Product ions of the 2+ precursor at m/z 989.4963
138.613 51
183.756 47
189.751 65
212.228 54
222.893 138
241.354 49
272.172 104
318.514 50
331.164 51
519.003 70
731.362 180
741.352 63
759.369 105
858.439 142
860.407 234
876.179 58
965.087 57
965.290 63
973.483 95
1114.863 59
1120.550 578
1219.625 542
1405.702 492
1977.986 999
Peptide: IESDKWVFIEGC(cam)KNPR
Confidence in the match: 90%
Theoretical neutral mass: 1976.9778 Da
Precursor error: +0.1 ppm
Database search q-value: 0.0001
Assigned peaks: 1977.986 p, 1120.550 y9, 1219.625 y10, 1405.702 y11, 860.407 y7, 731.362 y6, 858.439 b7, 759.369 b6, 272.172 y2, 973.483 y8, 741.352 b6-H2O, 331.164 internal-SDK

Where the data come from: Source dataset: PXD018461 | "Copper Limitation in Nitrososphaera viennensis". Origin (species): Nitrososphaera viennensis EN76. The study examines how the soil ammonia-oxidizing archaeon Nitrososphaera viennensis responds to copper limitation induced by the chelator TETA. Transcriptomics compared copper-limited and copper-replete cultures. Proteomics covered only two copper-limited cultures harvested on day 13, with no control proteomes. Recorded for this sample: strain: EN76; material: cells; treatment: copper limitation (TETA chelator); time: 13 days; extract: TRIzol protein extract. The protease used was trypsin. Spectra were acquired on Q Exactive Plus. Fragment peaks have been charge-reduced to 1+ wherever their charge could be determined.